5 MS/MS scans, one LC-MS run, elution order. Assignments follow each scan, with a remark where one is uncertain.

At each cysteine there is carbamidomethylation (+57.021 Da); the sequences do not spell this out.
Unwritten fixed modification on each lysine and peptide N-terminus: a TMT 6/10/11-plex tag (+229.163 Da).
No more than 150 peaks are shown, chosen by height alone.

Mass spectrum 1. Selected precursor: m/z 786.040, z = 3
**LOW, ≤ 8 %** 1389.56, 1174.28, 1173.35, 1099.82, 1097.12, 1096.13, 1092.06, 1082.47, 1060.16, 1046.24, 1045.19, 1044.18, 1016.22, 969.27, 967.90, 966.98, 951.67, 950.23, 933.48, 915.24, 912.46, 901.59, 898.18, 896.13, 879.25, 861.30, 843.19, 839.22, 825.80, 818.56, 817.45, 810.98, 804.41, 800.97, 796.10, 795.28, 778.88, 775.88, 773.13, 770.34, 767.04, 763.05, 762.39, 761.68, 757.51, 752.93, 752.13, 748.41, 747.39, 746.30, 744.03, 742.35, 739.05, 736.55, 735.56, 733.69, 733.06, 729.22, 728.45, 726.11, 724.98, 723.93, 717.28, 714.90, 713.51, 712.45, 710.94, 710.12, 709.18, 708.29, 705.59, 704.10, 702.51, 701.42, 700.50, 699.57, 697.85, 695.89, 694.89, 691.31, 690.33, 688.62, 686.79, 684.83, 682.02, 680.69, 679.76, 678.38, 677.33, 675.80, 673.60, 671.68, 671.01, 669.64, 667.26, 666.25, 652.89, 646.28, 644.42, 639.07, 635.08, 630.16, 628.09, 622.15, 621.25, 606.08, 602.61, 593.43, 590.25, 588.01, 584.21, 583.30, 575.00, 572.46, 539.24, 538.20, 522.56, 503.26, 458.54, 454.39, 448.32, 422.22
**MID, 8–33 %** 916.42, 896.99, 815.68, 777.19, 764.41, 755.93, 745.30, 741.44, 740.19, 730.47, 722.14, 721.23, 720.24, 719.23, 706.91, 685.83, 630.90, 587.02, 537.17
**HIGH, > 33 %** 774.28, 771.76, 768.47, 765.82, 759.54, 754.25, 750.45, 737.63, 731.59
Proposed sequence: not identified

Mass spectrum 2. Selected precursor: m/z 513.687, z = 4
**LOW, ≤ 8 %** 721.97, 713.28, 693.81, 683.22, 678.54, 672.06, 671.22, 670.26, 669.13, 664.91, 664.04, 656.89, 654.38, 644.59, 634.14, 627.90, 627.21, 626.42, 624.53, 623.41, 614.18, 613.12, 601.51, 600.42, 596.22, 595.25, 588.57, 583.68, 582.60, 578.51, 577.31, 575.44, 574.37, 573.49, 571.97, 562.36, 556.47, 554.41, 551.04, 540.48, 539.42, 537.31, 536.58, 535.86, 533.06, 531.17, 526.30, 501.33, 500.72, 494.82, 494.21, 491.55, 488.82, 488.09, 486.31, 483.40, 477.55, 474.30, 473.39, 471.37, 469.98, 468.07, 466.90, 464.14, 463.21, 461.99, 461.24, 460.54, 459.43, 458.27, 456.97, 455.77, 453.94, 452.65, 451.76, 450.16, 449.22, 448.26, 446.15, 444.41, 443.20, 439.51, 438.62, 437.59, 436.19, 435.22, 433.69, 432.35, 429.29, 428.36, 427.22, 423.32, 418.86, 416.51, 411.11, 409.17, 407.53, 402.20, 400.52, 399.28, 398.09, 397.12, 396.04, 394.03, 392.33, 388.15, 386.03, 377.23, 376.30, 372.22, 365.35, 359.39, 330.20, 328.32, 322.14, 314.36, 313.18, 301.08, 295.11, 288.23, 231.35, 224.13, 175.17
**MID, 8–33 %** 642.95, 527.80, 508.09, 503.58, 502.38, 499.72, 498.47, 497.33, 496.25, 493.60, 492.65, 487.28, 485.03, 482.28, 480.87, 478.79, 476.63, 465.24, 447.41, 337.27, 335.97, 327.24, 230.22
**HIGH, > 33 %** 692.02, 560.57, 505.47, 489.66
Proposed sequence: not identified

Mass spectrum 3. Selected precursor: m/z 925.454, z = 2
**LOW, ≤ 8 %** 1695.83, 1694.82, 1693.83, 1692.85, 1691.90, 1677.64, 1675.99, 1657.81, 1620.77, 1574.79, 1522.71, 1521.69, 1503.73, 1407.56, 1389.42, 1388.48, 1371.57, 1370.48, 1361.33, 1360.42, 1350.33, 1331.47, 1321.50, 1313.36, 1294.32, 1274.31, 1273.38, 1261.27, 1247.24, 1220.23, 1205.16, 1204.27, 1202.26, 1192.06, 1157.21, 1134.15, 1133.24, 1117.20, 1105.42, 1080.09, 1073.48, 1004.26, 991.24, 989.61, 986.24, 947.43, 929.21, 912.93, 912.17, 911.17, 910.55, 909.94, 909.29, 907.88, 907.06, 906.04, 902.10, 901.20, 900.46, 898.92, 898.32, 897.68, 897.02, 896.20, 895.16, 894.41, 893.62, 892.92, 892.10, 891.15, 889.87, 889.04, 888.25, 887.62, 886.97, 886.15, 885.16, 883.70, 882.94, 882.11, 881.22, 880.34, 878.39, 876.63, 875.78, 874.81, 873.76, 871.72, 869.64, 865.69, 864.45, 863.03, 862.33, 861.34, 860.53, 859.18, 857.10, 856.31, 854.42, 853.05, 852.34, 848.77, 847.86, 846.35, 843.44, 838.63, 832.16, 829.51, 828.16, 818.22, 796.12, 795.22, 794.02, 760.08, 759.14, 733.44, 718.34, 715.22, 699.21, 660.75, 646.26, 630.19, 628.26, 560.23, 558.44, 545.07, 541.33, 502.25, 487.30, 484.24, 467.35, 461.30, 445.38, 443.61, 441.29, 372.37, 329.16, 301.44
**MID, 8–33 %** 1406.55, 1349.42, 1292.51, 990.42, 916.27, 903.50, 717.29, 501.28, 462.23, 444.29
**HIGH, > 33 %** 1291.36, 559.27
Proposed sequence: none found

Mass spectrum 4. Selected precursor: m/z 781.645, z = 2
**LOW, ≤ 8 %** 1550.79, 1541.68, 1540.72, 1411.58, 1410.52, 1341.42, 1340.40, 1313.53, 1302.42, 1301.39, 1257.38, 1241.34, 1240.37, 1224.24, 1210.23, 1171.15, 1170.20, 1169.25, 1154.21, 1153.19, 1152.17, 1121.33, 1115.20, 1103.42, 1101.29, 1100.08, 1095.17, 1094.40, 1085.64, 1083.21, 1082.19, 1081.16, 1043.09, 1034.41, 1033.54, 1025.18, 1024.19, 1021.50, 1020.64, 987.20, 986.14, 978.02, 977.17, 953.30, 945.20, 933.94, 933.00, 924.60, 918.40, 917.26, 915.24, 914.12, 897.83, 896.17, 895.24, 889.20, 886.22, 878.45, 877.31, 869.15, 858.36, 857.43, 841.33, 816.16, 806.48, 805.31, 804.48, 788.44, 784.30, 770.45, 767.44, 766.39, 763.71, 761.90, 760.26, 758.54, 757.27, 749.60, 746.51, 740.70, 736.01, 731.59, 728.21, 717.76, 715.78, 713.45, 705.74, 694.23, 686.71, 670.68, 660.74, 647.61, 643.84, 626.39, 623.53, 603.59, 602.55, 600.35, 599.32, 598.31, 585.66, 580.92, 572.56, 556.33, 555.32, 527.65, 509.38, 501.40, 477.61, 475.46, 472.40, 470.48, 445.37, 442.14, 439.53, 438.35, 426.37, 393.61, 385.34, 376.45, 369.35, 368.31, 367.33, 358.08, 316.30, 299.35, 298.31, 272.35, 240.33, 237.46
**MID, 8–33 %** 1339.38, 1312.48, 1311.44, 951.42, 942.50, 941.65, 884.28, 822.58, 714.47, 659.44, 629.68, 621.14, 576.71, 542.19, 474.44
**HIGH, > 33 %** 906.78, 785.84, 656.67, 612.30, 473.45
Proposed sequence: not identified

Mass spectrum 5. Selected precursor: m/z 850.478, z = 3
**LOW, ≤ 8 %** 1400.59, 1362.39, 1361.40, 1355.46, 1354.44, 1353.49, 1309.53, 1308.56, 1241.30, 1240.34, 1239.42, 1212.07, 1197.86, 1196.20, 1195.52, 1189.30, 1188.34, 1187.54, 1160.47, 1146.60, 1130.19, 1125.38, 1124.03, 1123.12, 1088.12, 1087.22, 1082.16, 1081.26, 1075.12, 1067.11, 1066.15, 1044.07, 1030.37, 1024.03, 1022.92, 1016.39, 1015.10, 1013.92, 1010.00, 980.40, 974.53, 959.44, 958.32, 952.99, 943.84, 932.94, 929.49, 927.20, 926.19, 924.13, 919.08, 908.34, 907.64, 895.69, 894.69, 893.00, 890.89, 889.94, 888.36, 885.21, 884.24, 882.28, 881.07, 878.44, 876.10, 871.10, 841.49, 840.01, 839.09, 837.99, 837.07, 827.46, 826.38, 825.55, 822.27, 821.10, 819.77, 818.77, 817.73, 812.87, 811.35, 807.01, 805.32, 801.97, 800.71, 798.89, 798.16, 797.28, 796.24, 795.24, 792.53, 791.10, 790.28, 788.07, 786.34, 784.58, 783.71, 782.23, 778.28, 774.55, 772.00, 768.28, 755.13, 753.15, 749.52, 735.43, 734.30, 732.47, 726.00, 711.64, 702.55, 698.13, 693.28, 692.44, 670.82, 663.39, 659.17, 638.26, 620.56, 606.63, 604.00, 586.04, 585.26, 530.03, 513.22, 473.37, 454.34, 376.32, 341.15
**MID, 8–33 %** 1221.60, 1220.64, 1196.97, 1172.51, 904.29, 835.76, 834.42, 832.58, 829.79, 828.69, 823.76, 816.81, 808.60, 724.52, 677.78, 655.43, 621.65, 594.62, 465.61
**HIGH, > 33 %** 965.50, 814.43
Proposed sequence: no confident match

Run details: The sample originates from Homo sapiens. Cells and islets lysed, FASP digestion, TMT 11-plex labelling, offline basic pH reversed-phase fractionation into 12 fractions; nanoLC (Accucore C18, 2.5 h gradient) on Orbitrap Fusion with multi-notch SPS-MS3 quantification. The proteins had been digested by trypsin. The instrument was Orbitrap Fusion, and the fragmentation method was CID. Fragment m/z values are accurate only to about 0.5.